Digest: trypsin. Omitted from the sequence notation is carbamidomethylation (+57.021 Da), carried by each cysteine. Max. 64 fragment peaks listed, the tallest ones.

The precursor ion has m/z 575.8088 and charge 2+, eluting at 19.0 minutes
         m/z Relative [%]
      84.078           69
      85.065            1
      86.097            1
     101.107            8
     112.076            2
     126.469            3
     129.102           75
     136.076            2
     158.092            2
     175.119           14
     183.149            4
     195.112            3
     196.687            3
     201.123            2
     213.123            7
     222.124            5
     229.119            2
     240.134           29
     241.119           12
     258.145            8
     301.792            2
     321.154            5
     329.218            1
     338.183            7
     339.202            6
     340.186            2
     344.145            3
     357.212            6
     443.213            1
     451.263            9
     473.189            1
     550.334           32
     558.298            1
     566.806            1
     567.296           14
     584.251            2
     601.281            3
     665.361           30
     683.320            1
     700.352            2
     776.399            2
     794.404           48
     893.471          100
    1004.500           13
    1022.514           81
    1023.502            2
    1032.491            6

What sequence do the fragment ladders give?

A neutral mass of 1149.603 Da follows from the precursor at m/z 575.8088 with charge 2+.

From the C-terminus, the y series, with water plus one proton (19.018) as its origin:
y1 175.119: +156.101 = R
y2 338.183: +163.064 = Y
y3 451.263: +113.080 = L/I
y4 550.334: +99.071 = V
y5 665.361: +115.027 = D
y6 794.404: +129.043 = E
y7 893.471: +99.067 = V
y8 1022.514: +129.043 = E
From the last y ion up to MH+: 128.10 = K

b series, read from the N-terminus, beginning at a proton (1.007):
b2 258.145: +257.138 = maybe E + K, or R + T; order not shown
b3 357.212: +99.067 = V
b5 601.281: +244.069 = maybe D + E, or M(+15.99) + P; order not shown
b6 700.352: +99.071 = V
From the last b ion up to MH+ less water: 432.25 = an unassigned stretch

The peptide KEVEDVIYR is the match, with a theoretical mass of 1149.603 Da. The masses do not tell L from I, so that choice is not read from the ladders.

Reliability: 0.99
Fragment annotation:
mz,ion
86.097,imm L/I
101.107,a1
136.076,imm Y
158.092,y1-NH3
175.119,y1
201.123,internal EV-CO
229.119,internal EV
240.134,b2-H2O
241.119,b2-NH3
258.145,b2
321.154,y2-NH3
329.218,a3
338.183,y2
339.202,b3-H2O
340.186,b3-NH3
344.145,internal VED
357.212,b3
443.213,internal VEDV
451.263,y3
473.189,internal EVED
550.334,y4
566.806,p-H2O^2+
567.296,p-NH3^2+
584.251,b5-NH3
601.281,b5
665.361,y5
683.320,b6-NH3
700.352,b6
776.399,y6-H2O
794.404,y6
893.471,y7
1004.500,y8-H2O
1022.514,y8